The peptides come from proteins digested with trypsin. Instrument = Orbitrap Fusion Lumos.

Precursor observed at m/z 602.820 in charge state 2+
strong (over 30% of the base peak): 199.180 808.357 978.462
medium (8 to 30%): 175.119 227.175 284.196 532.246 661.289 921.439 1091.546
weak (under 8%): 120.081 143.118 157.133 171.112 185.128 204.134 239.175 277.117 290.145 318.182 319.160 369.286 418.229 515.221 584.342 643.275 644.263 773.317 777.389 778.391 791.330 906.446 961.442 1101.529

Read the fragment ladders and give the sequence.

Neutral mass 1203.625 Da (precursor m/z 602.820, 2+).

For the y series, read from the C-terminus and start from water plus a proton (19.018):
y1 175.119: +156.101 = R
y2 290.145: +115.026 = D
y4 532.246: +242.101 = a gap that could be N + Q
y5 661.289: +129.043 = E
y6 808.357: +147.068 = F
y7 921.439: +113.082 = L/I
y8 978.462: +57.023 = G
y9 1091.546: +113.084 = L/I
Spacing between the final y ion and MH+: 113.09 = L/I

b ladder, starting at 1.007 for a proton, read from the N-terminus:
b2 227.175: +226.168 = tentatively L/I + L/I
b3 284.196: +57.021 = G

Reading, N- to C-terminus: LLGLFE<242.101>DR (unresolved stretches are given as masses). Leu and Ile weigh the same, so both are written L.

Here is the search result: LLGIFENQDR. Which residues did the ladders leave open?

242.101: NQ, 242.102 by calculation
Calculated mass 1203.625 Da; observed 1203.625 Da.

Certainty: 99%
Assigned peaks: 978.462: y8, 808.357: y6, 199.180: a2, 284.196: b3, 227.175: b2, 661.289: y5, 532.246: y4, 175.119: y1, 1091.546: y9, 921.439: y7, 143.118: internal LG-CO, 120.081: imm. F, 961.442: y8-NH3, 791.330: y6-NH3, 515.221: y4-NH3, 171.112: internal LG, 290.145: y2, 277.117: internal FE, 318.182: internal GIF, 643.275: y5-H2O, 644.263: y5-NH3